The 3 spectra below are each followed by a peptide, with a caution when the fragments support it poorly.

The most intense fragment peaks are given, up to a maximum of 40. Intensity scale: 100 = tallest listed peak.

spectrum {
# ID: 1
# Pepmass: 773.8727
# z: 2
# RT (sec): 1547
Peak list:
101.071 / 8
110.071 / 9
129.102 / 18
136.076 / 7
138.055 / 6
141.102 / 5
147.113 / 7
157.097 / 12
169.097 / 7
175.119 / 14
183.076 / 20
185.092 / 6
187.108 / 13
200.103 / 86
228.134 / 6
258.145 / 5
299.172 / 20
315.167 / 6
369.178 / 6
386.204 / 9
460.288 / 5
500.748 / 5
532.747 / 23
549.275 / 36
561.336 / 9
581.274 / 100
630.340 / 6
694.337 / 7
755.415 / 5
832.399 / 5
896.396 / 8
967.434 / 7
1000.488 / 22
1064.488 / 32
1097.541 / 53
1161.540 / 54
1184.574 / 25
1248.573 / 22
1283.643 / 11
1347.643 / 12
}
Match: AQVSPPASDM[Oxidation]LQMR - 0.55 or AQVSPPASDMLQM[Oxidation]R - 0.40
Localization is not certain.
Organism: Mus musculus
Peaks accounted for, taking the likeliest candidate:
- 101.071: Q immonium
- 141.102: internal-PA-CO
- 157.097: internal-SP-CO
- 169.097: internal-PA
- 175.119: y1
- 183.076: b2-NH3
- 185.092: internal-SP
- 187.108: internal-VS
- 200.103: b2
- 228.134: internal-QV
- 299.172: b3
- 315.167: internal-QVS
- 369.178: b4-NH3
- 386.204: b4
- 500.748: y9-CH4SO++
- 532.747: y9++
- 549.275: y10-CH4SO++
- 581.274: y10++
- 630.340: y5-CH4SO
- 694.337: y5
- 832.399: y7-CH4SO
- 896.396: y7
- 967.434: y8
- 1000.488: y9-CH4SO
- 1064.488: y9
- 1097.541: y10-CH4SO
- 1161.540: y10
- 1184.574: y11-CH4SO
- 1248.573: y11
- 1283.643: y12-CH4SO
- 1347.643: y12

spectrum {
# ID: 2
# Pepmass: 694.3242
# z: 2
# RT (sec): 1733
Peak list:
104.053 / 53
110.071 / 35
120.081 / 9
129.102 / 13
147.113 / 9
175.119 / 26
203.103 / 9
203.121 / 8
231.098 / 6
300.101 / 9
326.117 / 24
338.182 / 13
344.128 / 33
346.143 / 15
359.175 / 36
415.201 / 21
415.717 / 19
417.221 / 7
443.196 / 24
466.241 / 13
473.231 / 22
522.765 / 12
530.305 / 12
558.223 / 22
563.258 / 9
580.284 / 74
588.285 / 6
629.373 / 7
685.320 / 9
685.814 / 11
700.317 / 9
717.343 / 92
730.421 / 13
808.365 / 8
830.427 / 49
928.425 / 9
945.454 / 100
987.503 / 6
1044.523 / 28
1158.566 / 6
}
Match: [Gln->pyro-Glu]-QTMVDLHNQYR - 0.99
Organism: Mus musculus | Order not fixed by the main ion series: Q1-T2
Peaks accounted for:
- 104.053: M immonium
- 110.071: H immonium
- 175.119: y1
- 326.117: b3-H2O
- 338.182: y2
- 344.128: b3
- 346.143: internal-MVD
- 359.175: y5++
- 415.201: a4
- 415.717: y6++
- 443.196: b4
- 466.241: y3
- 473.231: y7++
- 522.765: y8++
- 558.223: b5
- 563.258: y4-NH3
- 580.284: y4
- 588.285: y9++
- 685.320: prec-H2O++
- 685.814: prec-NH3++
- 700.317: y5-NH3
- 717.343: y5
- 808.365: b7
- 830.427: y6
- 928.425: y7-NH3
- 945.454: y7
- 1044.523: y8

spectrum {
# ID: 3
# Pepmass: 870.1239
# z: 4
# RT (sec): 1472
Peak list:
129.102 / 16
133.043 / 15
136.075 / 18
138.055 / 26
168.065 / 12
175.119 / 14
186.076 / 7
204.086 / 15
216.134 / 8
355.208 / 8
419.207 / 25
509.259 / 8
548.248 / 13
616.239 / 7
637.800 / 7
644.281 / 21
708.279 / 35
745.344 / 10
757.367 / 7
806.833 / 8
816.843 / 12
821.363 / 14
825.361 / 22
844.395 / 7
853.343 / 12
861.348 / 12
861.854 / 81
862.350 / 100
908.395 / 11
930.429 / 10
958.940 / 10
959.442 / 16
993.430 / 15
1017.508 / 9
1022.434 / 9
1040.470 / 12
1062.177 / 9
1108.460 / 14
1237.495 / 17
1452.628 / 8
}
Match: GRKPYQEGTPC[Carbamidomethyl]SQC[Carbamidomethyl]PLGYSC[Carbamidomethyl]ENSLC[Carbamidomethyl]EPM[Oxidation]R - 0.99
Organism: Mus musculus | Order not fixed by the main ion series: G1-T9, P10-C11, S12-Q13, P15-L16, S19-E21, P27-M28
Peaks accounted for:
- 133.043: C(cam) immonium
- 136.075: Y immonium
- 175.119: y1
- 355.208: y3-CH4SO
- 419.207: y3
- 509.259: b9++
- 548.248: y4
- 637.800: b11++
- 644.281: y5-CH4SO
- 708.279: y5
- 745.344: b13++
- 757.367: y6-CH4SO
- 816.843: b14-NH3++
- 821.363: y6
- 825.361: b14++
- 844.395: y7-CH4SO
- 908.395: y7
- 930.429: b16++
- 958.940: b17++
- 959.442: b17++ isotope
- 1017.508: b9
- 1022.434: y8
- 1040.470: b18++

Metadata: The sample originates from Mus musculus. Aged female mice were fed a high-fat diet with angiotensin II infusion to model HFpEF, then treated with semaglutide, vehicle or pair feeding, and compared with chow controls. Left ventricle and plasma proteomes were measured. Digest: trypsin. The technique used to fragment the peptides was HCD.